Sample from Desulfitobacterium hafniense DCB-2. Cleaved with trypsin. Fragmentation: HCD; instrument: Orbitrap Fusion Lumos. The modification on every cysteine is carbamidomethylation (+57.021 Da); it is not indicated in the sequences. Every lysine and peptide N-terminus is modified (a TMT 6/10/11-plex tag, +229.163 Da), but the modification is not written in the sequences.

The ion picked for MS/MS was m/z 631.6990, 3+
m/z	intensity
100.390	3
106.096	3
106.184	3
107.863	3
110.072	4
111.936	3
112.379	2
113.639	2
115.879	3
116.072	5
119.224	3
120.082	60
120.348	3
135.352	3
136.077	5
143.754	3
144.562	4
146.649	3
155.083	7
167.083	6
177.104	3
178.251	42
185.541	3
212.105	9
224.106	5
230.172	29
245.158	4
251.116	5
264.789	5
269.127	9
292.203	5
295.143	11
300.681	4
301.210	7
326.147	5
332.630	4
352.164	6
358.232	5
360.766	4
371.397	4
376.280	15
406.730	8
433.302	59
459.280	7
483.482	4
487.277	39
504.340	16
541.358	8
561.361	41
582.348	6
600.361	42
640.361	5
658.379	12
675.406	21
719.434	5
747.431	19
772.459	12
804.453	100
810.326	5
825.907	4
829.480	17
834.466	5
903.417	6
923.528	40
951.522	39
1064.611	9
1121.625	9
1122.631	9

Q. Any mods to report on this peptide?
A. Negative.

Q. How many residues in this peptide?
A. 15 residues long.

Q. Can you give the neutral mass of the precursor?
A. Neutral mass = 3 × (m/z − 1.00728) = 1892.075 Da.

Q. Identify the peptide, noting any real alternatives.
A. AGEIFGFLGPNGAGK
Match confidence: 0.99

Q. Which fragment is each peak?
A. 804.453 [b6]; 120.082 [F immonium]; 433.302 [y2]; 600.361 [b4]; 561.361 [y4]; 923.528 [a7]; 951.522 [b7]; 487.277 [b3]; 230.172 [cleaved tag]; 675.406 [y5]; 747.431 [b5]; 829.480 [y7]; 504.340 [y3]; 376.280 [y1]; 772.459 [y6]; 658.379 [y5-NH3]; 1122.631 [b9 13C]; 269.127 [int(GPN)]; 212.105 [int(PN)]; 1121.625 [b9]; 1064.611 [b8]; 406.730 [y7-NH3++]; 155.083 [int(GP)]; 301.210 [b1]; 459.280 [a3]; 582.348 [b4-H2O]; 358.232 [b2]; 326.147 [int(GPNG)]; 719.434 [a5]

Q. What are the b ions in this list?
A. b1, b2, b3, b4, b5, b6, b7, b8 and b9.

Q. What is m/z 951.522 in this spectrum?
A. At m/z 951.522: b7, corresponding to the first 7 residues (AGEIFGF), charge 1+.

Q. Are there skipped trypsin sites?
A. No, none.